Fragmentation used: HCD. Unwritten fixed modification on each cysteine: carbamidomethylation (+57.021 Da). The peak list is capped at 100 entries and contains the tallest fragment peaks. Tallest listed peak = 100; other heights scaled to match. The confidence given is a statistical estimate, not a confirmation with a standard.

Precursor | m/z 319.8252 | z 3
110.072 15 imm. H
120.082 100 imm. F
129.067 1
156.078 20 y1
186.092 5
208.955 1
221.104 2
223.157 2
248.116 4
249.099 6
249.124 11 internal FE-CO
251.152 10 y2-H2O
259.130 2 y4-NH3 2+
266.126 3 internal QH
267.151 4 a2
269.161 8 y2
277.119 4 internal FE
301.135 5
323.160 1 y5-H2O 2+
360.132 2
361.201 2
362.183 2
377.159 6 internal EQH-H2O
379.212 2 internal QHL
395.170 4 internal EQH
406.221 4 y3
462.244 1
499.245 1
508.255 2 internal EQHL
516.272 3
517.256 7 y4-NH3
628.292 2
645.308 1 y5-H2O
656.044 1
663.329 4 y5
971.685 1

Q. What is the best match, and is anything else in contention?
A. FFEQHLH 95%

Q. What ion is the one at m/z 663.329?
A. For m/z 663.329, the assignment is y5: the last 5 residues (EQHLH), charge 1+.

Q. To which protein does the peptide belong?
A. Transmembrane protein 200A (TMEM200A, Q86VY9), residues 115 to 121.

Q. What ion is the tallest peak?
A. The ion at m/z 120.082 is imm. F, corresponding to the immonium ion of phenylalanine.